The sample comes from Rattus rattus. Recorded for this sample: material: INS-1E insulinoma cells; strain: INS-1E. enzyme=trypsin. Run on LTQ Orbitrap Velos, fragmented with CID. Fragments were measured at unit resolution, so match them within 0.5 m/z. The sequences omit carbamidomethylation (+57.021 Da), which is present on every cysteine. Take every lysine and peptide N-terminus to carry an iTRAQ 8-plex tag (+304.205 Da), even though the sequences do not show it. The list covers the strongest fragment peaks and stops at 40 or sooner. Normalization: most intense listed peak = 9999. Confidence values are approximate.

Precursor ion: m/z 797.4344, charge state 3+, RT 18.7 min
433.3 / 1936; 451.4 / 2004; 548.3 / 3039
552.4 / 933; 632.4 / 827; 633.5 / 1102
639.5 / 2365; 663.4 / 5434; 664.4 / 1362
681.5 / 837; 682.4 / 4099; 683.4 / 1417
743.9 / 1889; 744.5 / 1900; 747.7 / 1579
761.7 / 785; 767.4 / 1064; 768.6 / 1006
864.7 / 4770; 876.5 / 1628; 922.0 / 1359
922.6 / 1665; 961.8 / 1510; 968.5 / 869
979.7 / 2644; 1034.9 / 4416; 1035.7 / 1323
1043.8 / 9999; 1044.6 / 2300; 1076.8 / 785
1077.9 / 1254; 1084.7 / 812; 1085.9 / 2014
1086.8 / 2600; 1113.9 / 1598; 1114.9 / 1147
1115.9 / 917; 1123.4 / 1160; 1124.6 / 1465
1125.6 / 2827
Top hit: QDDLGKGGNEESTK - high, 99%
Elemental formula: C79[13C]21H168N27[15N]3O36
Theoretical neutral mass: 2389.2853 Da
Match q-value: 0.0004
Protein: Superoxide dismutase [Cu-Zn] (Sod1, P07632)
Residues: 124-137
Fragment ions:
* 451.4 = y1 +K
* 552.4 = y2 +T
* 639.5 = y3 +S
* 1125.6 = y8
* 864.7 = y11++ +LGK
* 922.0 = y12++ +D
* 979.7 = y13++ +D
* 433.3 = b1 +Q
* 548.3 = b2 +D
* 663.4 = b3 +D
* 633.5 = b6++ +LGK
* 747.7 = b9++ +GGN
* 876.5 = b11++ +EE
* 681.5 = b8-H2O++
* 664.4 = b3 isotope